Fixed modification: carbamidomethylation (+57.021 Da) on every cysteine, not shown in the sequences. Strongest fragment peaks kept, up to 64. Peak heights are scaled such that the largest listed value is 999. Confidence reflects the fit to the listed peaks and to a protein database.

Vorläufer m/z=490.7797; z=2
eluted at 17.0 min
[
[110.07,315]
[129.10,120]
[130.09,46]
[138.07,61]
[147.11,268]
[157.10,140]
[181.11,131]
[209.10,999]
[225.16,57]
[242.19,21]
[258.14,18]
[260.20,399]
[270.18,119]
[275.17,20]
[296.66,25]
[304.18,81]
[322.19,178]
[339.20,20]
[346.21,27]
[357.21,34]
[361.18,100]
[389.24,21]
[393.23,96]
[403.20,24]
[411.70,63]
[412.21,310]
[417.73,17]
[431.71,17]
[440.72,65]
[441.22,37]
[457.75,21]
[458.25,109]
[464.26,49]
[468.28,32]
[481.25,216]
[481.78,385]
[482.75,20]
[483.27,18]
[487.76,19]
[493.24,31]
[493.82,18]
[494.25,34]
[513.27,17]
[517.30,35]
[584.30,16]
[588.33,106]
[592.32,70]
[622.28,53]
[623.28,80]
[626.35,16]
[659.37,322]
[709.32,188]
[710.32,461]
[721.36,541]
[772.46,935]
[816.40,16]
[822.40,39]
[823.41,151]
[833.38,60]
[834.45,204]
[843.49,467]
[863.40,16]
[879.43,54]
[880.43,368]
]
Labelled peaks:
147.11: y1
260.20: y2
389.24: y3
517.30: y4
588.33: y5
659.37: y6
772.46: y7
843.49: y8
209.10: b2
322.19: b3
393.23: b4
464.26: b5
592.32: b6
296.66: b6^2+
721.36: b7
361.18: b7^2+
834.45: b8
417.73: b8^2+
129.10: y1-H2O
130.09: y1-NH3
242.19: y2-H2O
304.18: b3-H2O
181.11: a2
481.78: p-H2O^2+
110.07: immonium H
Putative IDs:
1) HALAAQEIK - 99%
Mods: none
Chemical formula: C43H73N13O13
Calculated monoisotopic mass: 979.5451 Da
Intensity explained: 66%

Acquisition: Sample details: run type: standard. For these spectra the fragmentation method was HCD. These are synthetic peptides, not a digest.